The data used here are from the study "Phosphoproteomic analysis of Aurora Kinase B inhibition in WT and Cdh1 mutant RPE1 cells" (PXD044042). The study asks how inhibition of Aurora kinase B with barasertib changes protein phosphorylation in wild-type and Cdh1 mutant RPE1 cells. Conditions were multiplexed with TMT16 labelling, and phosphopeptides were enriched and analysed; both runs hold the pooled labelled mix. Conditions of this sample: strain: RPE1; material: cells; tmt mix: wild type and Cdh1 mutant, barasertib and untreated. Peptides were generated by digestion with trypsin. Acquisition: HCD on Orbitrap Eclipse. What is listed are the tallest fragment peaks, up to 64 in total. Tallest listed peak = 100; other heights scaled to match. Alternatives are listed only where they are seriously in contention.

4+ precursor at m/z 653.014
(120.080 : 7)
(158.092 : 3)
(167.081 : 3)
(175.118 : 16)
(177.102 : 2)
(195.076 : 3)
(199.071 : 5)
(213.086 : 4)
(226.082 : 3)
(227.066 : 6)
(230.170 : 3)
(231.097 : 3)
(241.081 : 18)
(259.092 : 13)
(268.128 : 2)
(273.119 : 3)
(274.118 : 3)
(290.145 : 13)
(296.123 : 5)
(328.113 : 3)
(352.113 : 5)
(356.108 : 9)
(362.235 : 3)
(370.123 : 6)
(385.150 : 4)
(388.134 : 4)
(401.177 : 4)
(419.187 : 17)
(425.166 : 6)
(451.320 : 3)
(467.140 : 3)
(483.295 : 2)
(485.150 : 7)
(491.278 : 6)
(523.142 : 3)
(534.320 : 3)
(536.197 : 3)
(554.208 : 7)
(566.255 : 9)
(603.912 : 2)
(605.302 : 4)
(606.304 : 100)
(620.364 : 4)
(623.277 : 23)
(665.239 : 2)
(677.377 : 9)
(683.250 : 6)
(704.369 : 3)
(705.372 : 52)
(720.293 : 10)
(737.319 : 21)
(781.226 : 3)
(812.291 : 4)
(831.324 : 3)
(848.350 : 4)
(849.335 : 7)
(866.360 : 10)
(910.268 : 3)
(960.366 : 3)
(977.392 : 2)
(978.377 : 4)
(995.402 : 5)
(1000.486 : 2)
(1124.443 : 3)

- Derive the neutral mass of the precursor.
  Using (m/z − 1.00728) × 4, the mass is 2608.027 Da.

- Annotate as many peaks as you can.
  y1: 175.118
y2: 290.145
y3: 419.187
y4: 566.255
y5: 623.277
y6: 737.319
y7: 866.360
y8: 995.402
y9: 1124.443
b1: 362.235
b2: 491.278
b3: 606.304
b4: 705.372
y1-NH3: 158.092
y2-NH3: 273.119
y3-H2O: 401.177
y6-NH3: 720.293
y7-H2O: 848.350
y7-NH3: 849.335
y8-H2O: 977.392
y8-NH3: 978.377
y9-NH3++: 554.208
y11-NH3++: 683.250
y13-NH3++: 812.291
b7-H3PO4: 1000.486
a4: 677.377
int EE-CO: 231.097
int EE-H2O: 241.081
int EE: 259.092
int EEE-H2O: 370.123
int EEE: 388.134
int PS[+79.9663]EE: 523.142
int PS[+79.9663]EEEE: 781.226
Imm-F: 120.080

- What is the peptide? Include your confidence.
  [+304.2071]-GEDVPS[+79.9663]EEEEEEENGFEDR
Probability: 99%

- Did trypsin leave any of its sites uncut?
  No.

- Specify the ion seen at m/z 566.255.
  Peak m/z 566.255 -> y4: the last 4 residues (FEDR), charge 1+.

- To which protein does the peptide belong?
  RNA-binding protein NOB1 (NOB1, Q9ULX3), residues 179 to 197.

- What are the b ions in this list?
  b1, b2, b3 and b4.